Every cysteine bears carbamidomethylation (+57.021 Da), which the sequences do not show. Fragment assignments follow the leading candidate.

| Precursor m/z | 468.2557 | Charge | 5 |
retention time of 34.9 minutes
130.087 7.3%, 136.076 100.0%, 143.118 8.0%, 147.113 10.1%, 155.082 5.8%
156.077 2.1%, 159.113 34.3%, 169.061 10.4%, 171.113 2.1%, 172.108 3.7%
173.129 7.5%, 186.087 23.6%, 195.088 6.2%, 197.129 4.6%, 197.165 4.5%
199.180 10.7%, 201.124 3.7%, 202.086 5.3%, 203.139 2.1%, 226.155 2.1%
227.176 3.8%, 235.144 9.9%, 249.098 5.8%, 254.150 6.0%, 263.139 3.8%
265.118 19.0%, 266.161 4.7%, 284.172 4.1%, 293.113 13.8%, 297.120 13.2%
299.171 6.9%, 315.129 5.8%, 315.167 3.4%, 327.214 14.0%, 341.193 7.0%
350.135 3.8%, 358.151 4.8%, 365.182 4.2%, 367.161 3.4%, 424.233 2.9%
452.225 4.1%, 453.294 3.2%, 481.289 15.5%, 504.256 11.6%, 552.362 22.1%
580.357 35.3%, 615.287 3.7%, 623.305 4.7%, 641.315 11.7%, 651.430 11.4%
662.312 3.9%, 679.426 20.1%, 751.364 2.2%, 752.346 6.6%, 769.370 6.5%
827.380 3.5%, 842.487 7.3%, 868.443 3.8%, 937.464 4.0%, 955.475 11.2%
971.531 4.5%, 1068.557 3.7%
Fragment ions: y1-NH3 130.087; imm(Y) 136.076; a2 143.118; y1 147.113; int(PG) 155.082; b2 171.113; int(IS-CO) 173.129; int(GQ) 186.087; int(GH) 195.088; int(LI-CO) 199.180; int(IS) 201.124; int(LI) 227.176; int(VY-CO) 235.144; int(PGV) 254.150; int(VY) 263.139; int(YE-CO) 265.118; y2-H2O 266.161; y2 284.172; int(YE) 293.113; int(EGQ-H2O) 297.120; int(GQL) 299.171; int(EGQ) 315.129; int(SVQ) 315.167; b3 327.214; y3 341.193; int(YEG) 350.135; int(HYG) 358.151; int(SVQH) 452.225; a5 453.294; b5 481.289; y4 504.256; a6 552.362; b6 580.357; y5 641.315; a7 651.430; b7 679.426; y6-NH3 752.346; y6 769.370; b8 842.487; y7 868.443; y8-H2O 937.464; y8 955.475; b9 971.531; y9 1068.557
Possible identities:
1) GLRPGVVYEGQLISVQHYGHK	very strong, 99%
Modified residues: none; Elemental formula: C106H165N31O29; Mass error: +1.4 ppm; Share of listed intensity explained: 83%; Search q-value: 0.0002; Protein: Fibronectin (FN1, Q28377); Protein positions: 670-690; Protein's organism: Equus caballus; Stretches of unproven order: G1-L2, P4-G5, G10-L12

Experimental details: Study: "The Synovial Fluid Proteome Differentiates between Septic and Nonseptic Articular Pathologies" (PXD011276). Taxonomy: Equus caballus. Sample details: material: synovial fluid; health: osteochondrosis; extract: ProteoMiner low-abundance protein enrichment, on-bead tryptic digest. Cleaved with trypsin. Spectra were acquired on Q Exactive.